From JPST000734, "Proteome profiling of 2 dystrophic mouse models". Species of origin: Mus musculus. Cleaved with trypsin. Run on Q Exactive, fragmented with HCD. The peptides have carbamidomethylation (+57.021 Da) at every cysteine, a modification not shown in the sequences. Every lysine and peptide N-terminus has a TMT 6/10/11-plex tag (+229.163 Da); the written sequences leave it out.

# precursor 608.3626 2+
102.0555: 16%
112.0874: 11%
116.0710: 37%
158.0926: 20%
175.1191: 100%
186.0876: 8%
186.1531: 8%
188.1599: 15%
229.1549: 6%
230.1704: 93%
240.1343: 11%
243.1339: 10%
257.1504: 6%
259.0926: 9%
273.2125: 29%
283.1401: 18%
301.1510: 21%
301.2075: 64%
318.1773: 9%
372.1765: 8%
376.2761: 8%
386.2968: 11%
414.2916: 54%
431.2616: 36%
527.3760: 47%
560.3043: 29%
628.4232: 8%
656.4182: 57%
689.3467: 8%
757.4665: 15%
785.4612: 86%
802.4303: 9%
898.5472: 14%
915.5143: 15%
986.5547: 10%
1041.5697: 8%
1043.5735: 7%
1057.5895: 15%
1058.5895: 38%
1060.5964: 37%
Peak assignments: 102.0555 (Imm-E), 112.0874 (Imm-R-NH3), 158.0926 (y1-NH3), 175.1191 (y1), 229.1549 (int. IE(me)-CO), 230.1704 (tag ion), 243.1339 (int. LE), 257.1504 (int. IE(me)), 259.0926 (int. EE), 273.2125 (a1), 301.1510 (y2-NH3), 301.2075 (b1), 318.1773 (y2), 372.1765 (int. LEE), 386.2968 (a2), 414.2916 (b2), 431.2616 (y3), 527.3760 (b3), 560.3043 (y4), 628.4232 (a4), 656.4182 (b4), 689.3467 (y5), 757.4665 (a5), 785.4612 (b5), 802.4303 (y6), 898.5472 (b6), 915.5143 (y7)
Top hit: ALLEEIE(me)R, 0.90
Modifications: methylation on E7
Calculated mass: 1214.7073 Da
Mass error: +2.7 ppm
Backbone bonds with an ion: 7 of 7
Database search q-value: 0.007
Observed mass: 1214.711 Da
Order taken from the database: none